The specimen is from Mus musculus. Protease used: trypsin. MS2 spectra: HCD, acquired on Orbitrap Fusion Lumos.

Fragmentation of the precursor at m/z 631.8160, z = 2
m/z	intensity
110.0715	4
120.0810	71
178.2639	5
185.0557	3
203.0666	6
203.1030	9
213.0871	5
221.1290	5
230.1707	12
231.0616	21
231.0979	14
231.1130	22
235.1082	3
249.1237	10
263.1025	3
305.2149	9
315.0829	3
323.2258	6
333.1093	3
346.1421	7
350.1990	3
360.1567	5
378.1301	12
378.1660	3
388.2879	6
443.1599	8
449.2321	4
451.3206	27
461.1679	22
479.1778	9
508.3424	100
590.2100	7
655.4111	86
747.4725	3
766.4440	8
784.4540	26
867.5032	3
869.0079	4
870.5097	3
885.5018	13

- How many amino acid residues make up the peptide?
  Length: 8 residues.

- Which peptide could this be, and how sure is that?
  {"DDFTEFGK[TMTpro]": 0.99}

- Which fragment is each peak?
  120.0810 is immonium F, 203.0666 is a2, 203.1030 is int TE-28, 213.0871 is int TE-18, 221.1290 is int FT-28, 231.0616 is b2, 231.0979 is int TE, 231.1130 is int FT-18, 235.1082 is int DF-28, 249.1237 is int FT, 263.1025 is int DF, 305.2149 is cleaved tag, 360.1567 is int FTE-18, 378.1301 is b3, 378.1660 is int FTE, 451.3206 is y1, 461.1679 is b4-18, 479.1778 is b4, 508.3424 is y2, 590.2100 is b5-18, 655.4111 is y3, 766.4440 is y4-18, 784.4540 is y4, 885.5018 is y5